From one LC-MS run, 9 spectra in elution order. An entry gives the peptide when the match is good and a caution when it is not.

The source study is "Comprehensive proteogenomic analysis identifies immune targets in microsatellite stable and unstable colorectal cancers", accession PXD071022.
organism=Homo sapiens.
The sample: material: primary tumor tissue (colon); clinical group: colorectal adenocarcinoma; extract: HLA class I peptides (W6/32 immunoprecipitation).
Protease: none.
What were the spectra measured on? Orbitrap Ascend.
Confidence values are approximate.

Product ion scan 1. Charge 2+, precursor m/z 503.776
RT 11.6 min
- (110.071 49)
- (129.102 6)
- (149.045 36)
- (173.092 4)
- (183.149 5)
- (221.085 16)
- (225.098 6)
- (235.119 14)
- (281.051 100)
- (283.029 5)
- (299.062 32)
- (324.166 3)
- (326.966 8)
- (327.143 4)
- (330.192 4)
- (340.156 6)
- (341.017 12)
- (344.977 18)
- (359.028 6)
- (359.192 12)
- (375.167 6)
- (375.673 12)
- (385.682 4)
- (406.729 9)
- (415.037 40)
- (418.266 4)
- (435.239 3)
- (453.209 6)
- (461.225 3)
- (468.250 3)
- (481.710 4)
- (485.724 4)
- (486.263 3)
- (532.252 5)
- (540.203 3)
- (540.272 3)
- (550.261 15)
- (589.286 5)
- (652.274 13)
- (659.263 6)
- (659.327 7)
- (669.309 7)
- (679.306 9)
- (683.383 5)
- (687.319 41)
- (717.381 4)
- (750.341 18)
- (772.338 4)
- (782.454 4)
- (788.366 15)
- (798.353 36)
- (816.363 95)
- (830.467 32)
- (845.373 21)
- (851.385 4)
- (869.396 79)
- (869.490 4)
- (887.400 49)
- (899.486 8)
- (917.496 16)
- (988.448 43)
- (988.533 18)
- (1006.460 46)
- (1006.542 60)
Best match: HSVHQKLSA
Posterior probability: 90%
Not ruled out: none
Calculated monoisotopic mass: 1005.5356 Da
Cleavages seen: 8 of 8
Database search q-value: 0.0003
Source protein: BBSome complex member BBS2 (BBS2, Q9BXC9)
Organism: Homo sapiens
Observed mass: 1005.537 Da
Order taken from the database: none
Ion assignments:
110.071: immonium H
225.098: b2
324.166: b3
359.192: b6(2+)
406.729: b7-H2O(2+)
418.266: y4
435.239: y8(2+)
461.225: b4
589.286: b5
683.383: y6
717.381: b6
782.454: y7
830.467: b7
869.490: y8
899.486: b8-H2O
917.496: b8
1006.542: parent
Probable second peptide in the scan: HPISDHEAT (2+), giving b2 235.119, b5 550.261, y6 659.263, b6 687.319, b7 816.363, y8 869.396, b8 887.400

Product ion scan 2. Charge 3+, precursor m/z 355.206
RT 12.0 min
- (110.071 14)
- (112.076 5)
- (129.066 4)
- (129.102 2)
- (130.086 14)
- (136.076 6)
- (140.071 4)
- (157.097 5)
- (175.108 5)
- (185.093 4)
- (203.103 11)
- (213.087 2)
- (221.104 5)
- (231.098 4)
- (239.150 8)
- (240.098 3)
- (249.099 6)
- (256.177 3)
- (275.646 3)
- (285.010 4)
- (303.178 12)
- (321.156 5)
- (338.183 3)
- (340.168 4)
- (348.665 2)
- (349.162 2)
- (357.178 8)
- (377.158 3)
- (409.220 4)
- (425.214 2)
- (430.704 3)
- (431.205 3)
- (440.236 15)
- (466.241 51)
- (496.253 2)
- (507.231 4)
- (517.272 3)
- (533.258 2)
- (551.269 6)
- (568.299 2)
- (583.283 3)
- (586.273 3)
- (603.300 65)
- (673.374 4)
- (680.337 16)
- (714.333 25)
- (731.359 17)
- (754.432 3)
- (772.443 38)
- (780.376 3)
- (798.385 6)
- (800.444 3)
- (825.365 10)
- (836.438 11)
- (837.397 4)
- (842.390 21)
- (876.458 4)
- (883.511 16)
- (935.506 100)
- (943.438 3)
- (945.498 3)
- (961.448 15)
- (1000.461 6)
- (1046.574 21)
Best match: KVRPSASRY
Posterior probability: 99%
Not ruled out: none
Calculated monoisotopic mass: 1062.5934 Da
Cleavages seen: 7 of 8
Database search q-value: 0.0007
Source protein: Palladin (PALLD, Q8WX93)
Organism: Homo sapiens
Observed mass: 1062.596 Da
Order taken from the database: R8-Y9
Ion assignments:
136.076: immonium Y
321.156: y2-NH3
338.183: y2
425.214: y3
496.253: y4
583.283: y5
680.337: y6
836.438: y7
935.506: y8
Probable second peptide in the scan: TTEQHGARY (3+), giving b2 203.103, y3 409.220, y4 466.241, y5 603.300, y6 731.359, y8 961.448

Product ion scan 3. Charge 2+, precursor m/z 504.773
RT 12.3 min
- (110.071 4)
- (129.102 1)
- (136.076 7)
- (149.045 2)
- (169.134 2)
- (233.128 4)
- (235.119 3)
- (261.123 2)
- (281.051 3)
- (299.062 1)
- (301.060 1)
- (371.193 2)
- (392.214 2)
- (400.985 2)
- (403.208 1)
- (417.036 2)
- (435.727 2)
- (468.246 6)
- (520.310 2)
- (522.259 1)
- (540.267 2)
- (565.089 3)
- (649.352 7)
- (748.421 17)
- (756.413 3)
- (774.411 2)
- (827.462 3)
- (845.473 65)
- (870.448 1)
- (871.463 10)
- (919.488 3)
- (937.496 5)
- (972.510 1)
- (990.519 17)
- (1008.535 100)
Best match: YPVEKKSSA
Posterior probability: 99%
Not ruled out: none
Calculated monoisotopic mass: 1007.5288 Da
Cleavages seen: 6 of 8
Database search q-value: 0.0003
Source protein: SH2 domain-containing protein 1A (SH2D1A, O60880)
Organism: Homo sapiens
Observed mass: 1007.531 Da
Order taken from the database: K6-S8
Ion assignments:
136.076: immonium Y
233.128: a2
261.123: b2
392.214: y4
520.310: y5
649.352: y6
748.421: y7
827.462: y8-H2O
845.473: y8
919.488: b8
1008.535: parent

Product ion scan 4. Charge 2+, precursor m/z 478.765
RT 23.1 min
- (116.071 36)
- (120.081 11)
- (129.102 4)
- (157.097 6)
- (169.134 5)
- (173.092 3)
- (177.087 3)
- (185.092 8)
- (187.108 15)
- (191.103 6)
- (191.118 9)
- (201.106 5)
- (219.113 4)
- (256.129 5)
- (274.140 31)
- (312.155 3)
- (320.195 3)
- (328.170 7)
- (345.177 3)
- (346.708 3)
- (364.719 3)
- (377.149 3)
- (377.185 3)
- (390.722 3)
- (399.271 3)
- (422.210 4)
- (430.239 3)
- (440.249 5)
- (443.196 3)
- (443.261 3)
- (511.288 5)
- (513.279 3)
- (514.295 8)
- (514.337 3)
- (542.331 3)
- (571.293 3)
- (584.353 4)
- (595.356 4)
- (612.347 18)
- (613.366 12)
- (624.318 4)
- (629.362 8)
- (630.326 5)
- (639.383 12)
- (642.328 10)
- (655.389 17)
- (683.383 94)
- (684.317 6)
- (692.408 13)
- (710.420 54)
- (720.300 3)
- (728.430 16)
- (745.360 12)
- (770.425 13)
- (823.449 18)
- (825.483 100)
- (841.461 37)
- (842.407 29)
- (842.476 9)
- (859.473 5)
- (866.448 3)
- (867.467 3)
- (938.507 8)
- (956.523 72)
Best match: MPVDKAKAP
Posterior probability: 99%
Not ruled out: none
Calculated monoisotopic mass: 955.5161 Da
Cleavages seen: 8 of 8
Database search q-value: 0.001
Source protein: Scaffold protein ILK (ILK, Q13418)
Organism: Homo sapiens
Observed mass: 955.515 Da
Order taken from the database: none
Ion assignments:
116.071: y1
187.108: y2
201.106: a2
312.155: internal-PVD
328.170: b3
364.719: y7(2+)
399.271: internal-KAKA
440.249: internal-PVDK
443.196: b4
443.261: internal-DKAK
511.288: internal-PVDKA
514.337: y5
571.293: b5
624.318: b6-H2O
629.362: y6
639.383: internal-PVDKAK
642.328: b6
710.420: y7-H2O
728.430: y7
770.425: b7
823.449: b8-H2O
825.483: y8
841.461: b8
956.523: parent

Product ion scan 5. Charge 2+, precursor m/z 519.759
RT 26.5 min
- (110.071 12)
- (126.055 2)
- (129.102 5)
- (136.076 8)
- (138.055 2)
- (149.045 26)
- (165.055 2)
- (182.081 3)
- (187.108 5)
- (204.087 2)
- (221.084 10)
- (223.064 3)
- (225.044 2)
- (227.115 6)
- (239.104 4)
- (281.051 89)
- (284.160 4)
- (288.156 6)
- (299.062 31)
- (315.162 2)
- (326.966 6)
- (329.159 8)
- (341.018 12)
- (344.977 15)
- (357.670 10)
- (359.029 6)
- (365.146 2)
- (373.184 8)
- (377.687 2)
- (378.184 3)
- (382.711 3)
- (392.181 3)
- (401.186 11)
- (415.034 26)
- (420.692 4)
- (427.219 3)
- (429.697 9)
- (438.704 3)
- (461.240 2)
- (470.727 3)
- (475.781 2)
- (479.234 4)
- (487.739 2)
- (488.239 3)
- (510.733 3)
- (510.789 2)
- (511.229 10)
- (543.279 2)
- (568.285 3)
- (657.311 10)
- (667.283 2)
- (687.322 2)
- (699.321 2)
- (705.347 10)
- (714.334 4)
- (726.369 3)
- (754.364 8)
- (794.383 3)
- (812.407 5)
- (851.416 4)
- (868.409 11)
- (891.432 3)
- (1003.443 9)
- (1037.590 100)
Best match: VAYHNNIHA
Posterior probability: 90%
Not ruled out: none
Calculated monoisotopic mass: 1037.5043 Da
Cleavages seen: 5 of 8
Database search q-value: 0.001
Source protein: 3',5'-cyclic-AMP phosphodiesterase 4D (PDE4D, Q08499)
Organism: Homo sapiens
Observed mass: 1037.503 Da
Order taken from the database: V1-A2, H8-A9
Ion assignments:
110.071: immonium H
136.076: immonium Y
227.115: y2
568.285: y5
699.321: b6
705.347: y6
812.407: b7
868.409: y7
Probable second peptide in the scan: RTDFHGSGY (2+), giving y1 182.081, y2 239.104, b3 373.184, b5 657.311, y6 667.283, b6 714.334

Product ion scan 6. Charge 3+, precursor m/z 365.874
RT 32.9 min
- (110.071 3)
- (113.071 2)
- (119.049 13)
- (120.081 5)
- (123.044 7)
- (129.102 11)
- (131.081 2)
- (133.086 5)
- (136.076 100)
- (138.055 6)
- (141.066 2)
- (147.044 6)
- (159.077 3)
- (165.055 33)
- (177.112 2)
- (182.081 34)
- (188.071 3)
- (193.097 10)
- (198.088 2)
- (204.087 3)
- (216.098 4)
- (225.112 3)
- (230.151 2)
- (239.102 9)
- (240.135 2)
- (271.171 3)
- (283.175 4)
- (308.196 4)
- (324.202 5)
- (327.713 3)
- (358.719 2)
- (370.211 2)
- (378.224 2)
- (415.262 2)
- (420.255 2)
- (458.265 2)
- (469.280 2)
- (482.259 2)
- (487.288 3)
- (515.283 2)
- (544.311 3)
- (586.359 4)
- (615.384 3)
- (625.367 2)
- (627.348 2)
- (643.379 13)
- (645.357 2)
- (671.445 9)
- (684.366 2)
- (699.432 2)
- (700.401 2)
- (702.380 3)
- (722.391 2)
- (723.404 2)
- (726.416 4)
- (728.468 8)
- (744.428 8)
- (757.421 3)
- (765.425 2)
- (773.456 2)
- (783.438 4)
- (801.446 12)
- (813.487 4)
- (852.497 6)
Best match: KTKEVIGTGY
Posterior probability: 99%
Not ruled out: none
Calculated monoisotopic mass: 1094.5972 Da
Cleavages seen: 6 of 9
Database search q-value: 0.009
Source protein: Protein canopy homolog 3 (CNPY3, Q9BT09)
Organism: Homo sapiens
Observed mass: 1094.600 Da
Order taken from the database: K1-T2, K3-E4, G7-T8
Ion assignments:
136.076: immonium Y
182.081: y1
198.088: internal-GTG-H2O
216.098: internal-GTG
230.151: b2
239.102: y2
420.255: b8-H2O(2+)
458.265: internal-TKEV
469.280: b4-H2O
487.288: b4
586.359: b5
671.445: a6
699.432: b6

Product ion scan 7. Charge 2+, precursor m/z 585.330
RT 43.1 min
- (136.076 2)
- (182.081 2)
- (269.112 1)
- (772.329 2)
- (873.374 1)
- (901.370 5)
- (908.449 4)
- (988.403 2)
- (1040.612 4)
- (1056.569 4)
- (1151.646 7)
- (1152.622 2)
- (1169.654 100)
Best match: ERFRHAQLL
Posterior probability: 60%
Not ruled out: none
Observed mass: 1168.645 Da
Ion assignments:
908.449: b7-NH3
1040.612: y8
1169.654: parent

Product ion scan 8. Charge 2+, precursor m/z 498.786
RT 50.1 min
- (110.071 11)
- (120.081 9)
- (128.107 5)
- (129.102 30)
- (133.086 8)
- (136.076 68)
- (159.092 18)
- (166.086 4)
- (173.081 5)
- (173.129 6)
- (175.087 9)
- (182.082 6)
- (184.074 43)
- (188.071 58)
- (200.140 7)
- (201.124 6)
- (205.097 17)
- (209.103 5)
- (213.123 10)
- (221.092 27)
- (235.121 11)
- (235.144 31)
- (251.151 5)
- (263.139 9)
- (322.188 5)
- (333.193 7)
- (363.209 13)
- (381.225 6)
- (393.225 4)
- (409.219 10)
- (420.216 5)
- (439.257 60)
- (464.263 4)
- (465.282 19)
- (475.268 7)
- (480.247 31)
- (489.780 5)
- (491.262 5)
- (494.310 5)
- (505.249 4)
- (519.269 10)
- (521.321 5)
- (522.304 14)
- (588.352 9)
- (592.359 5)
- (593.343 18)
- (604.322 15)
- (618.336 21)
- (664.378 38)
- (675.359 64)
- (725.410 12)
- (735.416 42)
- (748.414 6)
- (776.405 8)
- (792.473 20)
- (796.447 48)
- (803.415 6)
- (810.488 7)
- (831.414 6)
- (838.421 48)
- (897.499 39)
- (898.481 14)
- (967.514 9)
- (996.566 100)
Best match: VTAHLAAKW
Posterior probability: 99%
Not ruled out: none
Calculated monoisotopic mass: 995.5553 Da
Cleavages seen: 8 of 8
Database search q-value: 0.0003
Source protein: UDP-glucose:glycoprotein glucosyltransferase 2 (UGGT2, Q9NYU1)
Organism: Homo sapiens
Observed mass: 995.557 Da
Order taken from the database: none
Ion assignments:
110.071: immonium H
159.092: immonium W
173.129: a2
201.124: b2
205.097: y1
322.188: internal-AHL
333.193: y2
363.209: y6(2+)
381.225: a4
393.225: internal-AHLA
409.219: b4
475.268: y4
489.780: parent-H2O(2+)
494.310: a5
522.304: b5
588.352: y5
593.343: b6
664.378: b7
725.410: y6
792.473: b8
796.447: y7
897.499: y8
996.566: parent

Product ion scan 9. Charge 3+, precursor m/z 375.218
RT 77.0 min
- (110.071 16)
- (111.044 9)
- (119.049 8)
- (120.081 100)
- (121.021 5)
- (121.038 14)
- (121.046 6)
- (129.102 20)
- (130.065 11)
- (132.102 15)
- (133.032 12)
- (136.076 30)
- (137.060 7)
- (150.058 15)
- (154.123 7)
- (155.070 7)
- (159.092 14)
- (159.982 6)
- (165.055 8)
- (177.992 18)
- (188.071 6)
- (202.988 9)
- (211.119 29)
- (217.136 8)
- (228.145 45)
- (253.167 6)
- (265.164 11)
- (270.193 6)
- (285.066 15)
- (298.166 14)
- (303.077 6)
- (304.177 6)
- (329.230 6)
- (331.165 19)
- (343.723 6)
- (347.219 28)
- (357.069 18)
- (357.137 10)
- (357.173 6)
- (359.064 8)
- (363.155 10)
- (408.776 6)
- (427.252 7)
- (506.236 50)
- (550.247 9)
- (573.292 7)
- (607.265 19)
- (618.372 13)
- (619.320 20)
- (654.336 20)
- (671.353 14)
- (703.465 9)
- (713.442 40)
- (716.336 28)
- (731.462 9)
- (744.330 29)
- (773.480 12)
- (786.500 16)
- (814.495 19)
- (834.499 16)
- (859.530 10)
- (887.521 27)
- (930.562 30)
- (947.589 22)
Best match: RSLLFRNAF
Posterior probability: 55%
Not ruled out: none
Observed mass: 1122.632 Da
Ion assignments:
120.081: immonium F
329.230: a3
654.336: y5
773.480: b6
859.530: a7
887.521: b7